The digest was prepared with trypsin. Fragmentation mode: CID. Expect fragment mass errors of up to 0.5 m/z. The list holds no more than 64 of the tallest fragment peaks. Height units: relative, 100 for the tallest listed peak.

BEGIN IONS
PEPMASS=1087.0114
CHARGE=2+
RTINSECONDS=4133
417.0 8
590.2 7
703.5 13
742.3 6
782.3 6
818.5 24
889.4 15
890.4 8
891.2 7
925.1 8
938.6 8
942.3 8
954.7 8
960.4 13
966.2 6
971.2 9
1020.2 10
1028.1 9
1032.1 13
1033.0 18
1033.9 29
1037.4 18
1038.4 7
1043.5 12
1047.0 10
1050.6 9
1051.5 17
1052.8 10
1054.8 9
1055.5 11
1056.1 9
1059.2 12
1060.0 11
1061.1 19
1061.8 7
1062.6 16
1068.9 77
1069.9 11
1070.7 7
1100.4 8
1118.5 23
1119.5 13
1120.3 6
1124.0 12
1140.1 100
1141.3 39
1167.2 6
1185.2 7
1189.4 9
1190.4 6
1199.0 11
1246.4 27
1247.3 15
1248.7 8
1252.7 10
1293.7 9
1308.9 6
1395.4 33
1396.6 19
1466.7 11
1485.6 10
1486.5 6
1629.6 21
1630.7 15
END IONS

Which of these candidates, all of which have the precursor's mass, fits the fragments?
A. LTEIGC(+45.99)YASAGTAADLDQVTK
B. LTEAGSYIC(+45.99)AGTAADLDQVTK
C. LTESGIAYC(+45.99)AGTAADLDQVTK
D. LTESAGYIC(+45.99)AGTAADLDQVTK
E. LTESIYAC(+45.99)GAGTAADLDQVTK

Choice E, LTESIYAC(+45.99)GAGTAADLDQVTK.

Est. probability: 0.99
Fragment matches:
- 590.2: y5
- 703.5: y6
- 818.5: y7
- 889.4: y8
- 890.4: y8 isotope
- 960.4: y9
- 966.2: b9-H2O
- 1037.4: b10-H2O
- 1038.4: b10-H2O isotope
- 1043.5: y10-H2O
- 1055.5: b10
- 1100.4: y11-H2O
- 1118.5: y11
- 1119.5: y11 isotope
- 1189.4: y12
- 1190.4: y12 isotope
- 1246.4: y13
- 1247.3: y13 isotope
- 1395.4: y14
- 1396.6: y14 isotope
- 1466.7: y15
- 1629.6: y16
- 1630.7: y16 isotope